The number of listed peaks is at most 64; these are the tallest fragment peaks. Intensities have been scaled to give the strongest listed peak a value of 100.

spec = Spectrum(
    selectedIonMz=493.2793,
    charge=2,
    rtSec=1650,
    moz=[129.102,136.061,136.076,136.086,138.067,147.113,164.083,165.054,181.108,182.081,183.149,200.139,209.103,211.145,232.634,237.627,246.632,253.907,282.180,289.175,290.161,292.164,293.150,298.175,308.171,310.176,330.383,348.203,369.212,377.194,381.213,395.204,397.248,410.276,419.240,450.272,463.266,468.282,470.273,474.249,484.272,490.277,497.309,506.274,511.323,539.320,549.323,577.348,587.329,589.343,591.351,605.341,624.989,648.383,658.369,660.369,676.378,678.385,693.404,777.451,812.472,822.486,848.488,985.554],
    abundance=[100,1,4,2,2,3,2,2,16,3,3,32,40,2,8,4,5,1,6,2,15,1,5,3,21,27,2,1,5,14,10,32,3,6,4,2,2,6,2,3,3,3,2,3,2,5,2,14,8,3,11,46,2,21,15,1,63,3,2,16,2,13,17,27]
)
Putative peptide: HAVSPIAKY
Confidence in the match: very high, 99%
Elemental formula: C46H72N12O12
Precursor mass error: +4.8 ppm
Bonds covered: 8 of 8
From protein: Terminal nucleotidyltransferase 4B (TENT4B, Q8NDF8)
Location: 393-401
Taxon: Homo sapiens
Ion assignments: 136.076 Imm-Y, 181.108 a2, 182.081 y1, 183.149 int. PI-CO, 200.139 int. AK, 209.103 b2, 211.145 int. PI, 237.627 b5-H2O++, 246.632 b5++, 282.180 int. PIA, 290.161 b3-H2O, 292.164 y2-H2O, 293.150 y2-NH3, 298.175 int. SPI, 308.171 b3, 310.176 y2, 369.212 int. SPIA, 377.194 b4-H2O, 381.213 y3, 395.204 b4, 410.276 int. PIAK, 474.249 b5-H2O, 484.272 p-H2O++, 577.348 a6, 587.329 b6-H2O, 591.351 y5, 605.341 b6, 648.383 a7, 658.369 b7-H2O, 660.369 y6-H2O, 676.378 b7, 678.385 y6, 777.451 y7, 848.488 y8, 985.554 p

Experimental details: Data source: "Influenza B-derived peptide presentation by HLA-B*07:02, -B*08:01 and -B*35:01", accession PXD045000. The sample was prepared from Homo sapiens. Sample conditions: strain: C1R.B*35:01; material: B-lymphoblastoid cells; genotype: transfected with HLA-B*35:01; treatment: uninfected; extract: HLA class I peptides immunopurified with W6/32 antibody; fraction: pool 2. The workflow contained no protease digestion step. Acquired on Q Exactive.